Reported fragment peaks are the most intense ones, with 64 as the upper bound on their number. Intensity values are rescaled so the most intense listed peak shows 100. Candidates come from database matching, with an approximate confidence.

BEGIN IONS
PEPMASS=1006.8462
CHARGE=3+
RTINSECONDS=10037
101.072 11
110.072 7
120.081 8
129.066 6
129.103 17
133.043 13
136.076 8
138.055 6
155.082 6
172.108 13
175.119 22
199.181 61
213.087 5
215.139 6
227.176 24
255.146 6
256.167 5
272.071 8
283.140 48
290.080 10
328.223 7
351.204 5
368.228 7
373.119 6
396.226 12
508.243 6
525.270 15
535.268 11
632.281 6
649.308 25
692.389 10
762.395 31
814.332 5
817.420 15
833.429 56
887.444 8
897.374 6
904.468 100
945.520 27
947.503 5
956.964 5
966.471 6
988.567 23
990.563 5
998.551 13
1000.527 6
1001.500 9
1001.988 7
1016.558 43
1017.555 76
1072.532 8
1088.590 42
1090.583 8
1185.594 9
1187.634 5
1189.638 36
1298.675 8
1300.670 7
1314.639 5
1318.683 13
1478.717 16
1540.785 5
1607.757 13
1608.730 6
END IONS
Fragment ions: 101.072 -> imm(Q); 133.043 -> imm(C(cam)); 155.082 -> int. PG; 175.119 -> y1; 199.181 -> a2; 215.139 -> int. IT; 227.176 -> b2; 256.167 -> int. AIA; 272.071 -> int. EC(+57.02)-18; 283.140 -> int. PGQ; 290.080 -> int. EC(+57.02); 328.223 -> b3; 396.226 -> int. PGQL; 525.270 -> int. PGQLE; 535.268 -> y4; 632.281 -> y5-17; 649.308 -> y5; 762.395 -> y6; 817.420 -> b7; 833.429 -> y7; 887.444 -> y8-17; 904.468 -> y8; 945.520 -> b8; 956.964 -> b17-18^2+; 988.567 -> a9; 998.551 -> b9-18; 1000.527 -> y9-17; 1001.500 -> b18^2+; 1001.988 -> y18^2+; 1016.558 -> b9; 1017.555 -> y9; 1088.590 -> y10; 1189.638 -> y11; 1298.675 -> b12; 1300.670 -> y12-18; 1318.683 -> y12; 1478.717 -> y13; 1607.757 -> y14
Best match: LITSMRDKAPGQLEC(+57.02)ETAIAALNSC(+57.02)LR
Chance of being right: 0.99
Mods: carbamidomethylation on C15 and carbamidomethylation on C25; Theoretical neutral mass: 3017.5096 Da; Precursor mass error: +2.4 ppm; Intensity explained: 82%; Backbone bonds with an ion: 18 of 26; From protein: Talin-1 (TLN1, Q9Y490); Residues: 1647-1673; Taxon: Homo sapiens; Order not fixed by the main ion series: S4-D7, P10-Q12, S24-L26

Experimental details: The origin of the sample is Homo sapiens. Recorded for this sample: material: peripheral blood mononuclear cells; treatment: inflammatory stimulation; extract: cytoplasmic protein fraction; method: Q Exactive, shotgun LC-MS/MS. enzyme=trypsin. Ion dissociation was performed by HCD.